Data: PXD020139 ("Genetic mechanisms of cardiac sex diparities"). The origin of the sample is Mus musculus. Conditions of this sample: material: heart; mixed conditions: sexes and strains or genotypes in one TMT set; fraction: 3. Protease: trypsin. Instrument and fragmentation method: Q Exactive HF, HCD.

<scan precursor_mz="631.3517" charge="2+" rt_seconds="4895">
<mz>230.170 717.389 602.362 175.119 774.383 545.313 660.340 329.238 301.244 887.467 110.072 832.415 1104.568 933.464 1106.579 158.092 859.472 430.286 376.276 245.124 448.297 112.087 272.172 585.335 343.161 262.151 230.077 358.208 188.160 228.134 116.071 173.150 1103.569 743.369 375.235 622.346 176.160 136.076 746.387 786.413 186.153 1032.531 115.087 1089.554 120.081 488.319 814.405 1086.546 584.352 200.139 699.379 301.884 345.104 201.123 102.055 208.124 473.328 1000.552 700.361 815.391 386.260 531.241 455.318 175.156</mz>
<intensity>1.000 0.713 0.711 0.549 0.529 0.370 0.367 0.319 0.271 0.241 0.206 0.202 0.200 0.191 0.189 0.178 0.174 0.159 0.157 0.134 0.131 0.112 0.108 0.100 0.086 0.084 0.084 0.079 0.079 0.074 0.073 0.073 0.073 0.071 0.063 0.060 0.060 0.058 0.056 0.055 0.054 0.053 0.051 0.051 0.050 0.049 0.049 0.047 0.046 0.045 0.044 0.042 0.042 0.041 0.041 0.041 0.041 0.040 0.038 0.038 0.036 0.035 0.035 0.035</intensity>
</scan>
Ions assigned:
175.119,y1
262.151,y2
375.235,y3
488.319,y4
602.362,y5
717.389,y6
832.415,y7
933.464,y8
329.238,b1
430.286,b2
545.313,b3
660.340,b4
774.383,b5
887.467,b6
1000.552,b7
158.092,y1-NH3
245.124,y2-NH3
358.208,y3-NH3
584.352,y5-H2O
585.335,y5-NH3
699.379,y6-H2O
700.361,y6-NH3
814.405,y7-H2O
815.391,y7-NH3
301.244,a1
746.387,a5
859.472,a6
622.346,prec-H2O++
200.139,internal NL-CO
201.123,internal LS
228.134,internal NL
230.077,internal DN
343.161,internal DNL
345.104,internal N[Deamidated]DN
112.087,imm R-NH3
230.170,whole tag
Putative peptide: [TMT6plex]-VTN[Deamidated]DNLLSR
ID confidence: very high
Modifications: a TMT 6/10/11-plex tag on the N-terminus and deamidation on N3
Chemical formula: C50[13C]4H93N14[15N]O19
Monoisotopic mass: 1260.6877 Da
Error: +0.9 ppm
Matched intensity: 77%
Cleavages seen: 8 of 8
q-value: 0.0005
From protein: Titin (Ttn, A2ASS6)
Position in protein: 18555-18563
Organism: Mus musculus
Measured neutral mass: 1260.689 Da
Stretches of unproven order: none